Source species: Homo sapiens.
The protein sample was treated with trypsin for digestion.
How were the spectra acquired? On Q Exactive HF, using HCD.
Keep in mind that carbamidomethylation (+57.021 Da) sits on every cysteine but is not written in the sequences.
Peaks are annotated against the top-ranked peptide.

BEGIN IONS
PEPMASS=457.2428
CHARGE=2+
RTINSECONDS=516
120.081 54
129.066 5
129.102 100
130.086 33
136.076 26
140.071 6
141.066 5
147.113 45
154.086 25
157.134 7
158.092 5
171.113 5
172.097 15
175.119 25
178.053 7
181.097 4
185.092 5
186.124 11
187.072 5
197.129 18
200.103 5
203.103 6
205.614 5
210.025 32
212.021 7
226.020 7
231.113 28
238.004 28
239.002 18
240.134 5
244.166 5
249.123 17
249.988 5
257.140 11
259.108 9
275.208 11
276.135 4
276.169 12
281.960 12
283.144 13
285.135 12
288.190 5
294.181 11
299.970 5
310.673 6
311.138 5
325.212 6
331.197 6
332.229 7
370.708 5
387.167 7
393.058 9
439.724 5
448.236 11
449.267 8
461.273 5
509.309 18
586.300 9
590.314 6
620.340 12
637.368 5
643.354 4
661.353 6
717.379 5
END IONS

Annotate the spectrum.
- 129.10: y(1)-H2O
- 120.08: imm F
- 147.11: y(1)
- 130.09: y(1)-NH3
- 509.31: y(4)
- 249.12: a(2)
- 620.34: y(5)-NH3
- 448.24: precursor-H2O^2
- 275.21: y(2)
- 259.11: b(2)-H2O
- 387.17: b(3)-H2O
- 310.67: y(5)-NH3^2
- 637.37: y(5)

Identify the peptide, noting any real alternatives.
1. EFQSFKK (fairly high, 95%)

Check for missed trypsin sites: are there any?
1 missed, following K6.

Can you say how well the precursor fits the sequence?
The error is +0.6 ppm, given a calculated m/z of 457.2425.